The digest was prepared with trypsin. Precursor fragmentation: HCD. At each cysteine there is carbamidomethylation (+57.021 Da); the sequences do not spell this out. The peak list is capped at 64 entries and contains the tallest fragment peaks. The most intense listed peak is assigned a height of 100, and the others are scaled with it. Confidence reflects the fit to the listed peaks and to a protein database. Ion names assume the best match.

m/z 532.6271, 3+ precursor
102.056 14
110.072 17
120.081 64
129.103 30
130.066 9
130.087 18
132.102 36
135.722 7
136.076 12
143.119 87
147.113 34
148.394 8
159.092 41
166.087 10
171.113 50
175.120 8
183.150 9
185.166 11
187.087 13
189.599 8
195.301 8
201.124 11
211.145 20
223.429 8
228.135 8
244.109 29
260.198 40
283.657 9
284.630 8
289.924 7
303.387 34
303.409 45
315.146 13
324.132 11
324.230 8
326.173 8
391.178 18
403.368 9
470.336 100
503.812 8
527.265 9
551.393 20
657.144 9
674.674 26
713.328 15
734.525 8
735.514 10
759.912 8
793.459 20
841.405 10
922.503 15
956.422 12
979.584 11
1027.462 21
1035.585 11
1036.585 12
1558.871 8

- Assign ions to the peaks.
  147.113 = y1; 260.198 = y2; 470.336 = y4; 793.459 = y7; 922.503 = y8; 1035.585 = y9; 171.113 = b2; 228.135 = b3; 129.103 = y1-18; 130.087 = y1-17; 143.119 = a2; 183.150 = internal PL-28; 211.145 = internal PL; 244.109 = internal GW; 315.146 = internal AGW; 324.132 = internal HAD; 324.230 = internal PLL; 326.173 = internal DPL; 391.178 = internal GWF; 527.265 = internal FLEH; 102.056 = immonium E; 110.072 = immonium H; 120.081 = immonium F; 159.092 = immonium W; 1036.585 = y9 13C

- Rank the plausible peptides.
  VAGWFLEHADPLLK 99%

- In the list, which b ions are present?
  b2 and b3.

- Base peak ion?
  The peak at m/z 470.336 is the ion y4, which here means the last 4 residues (PLLK), charge 1+.

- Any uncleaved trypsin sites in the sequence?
  None were missed.

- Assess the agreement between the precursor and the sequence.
  m/z calculated: 532.6242. Resulting error: +5.4 ppm.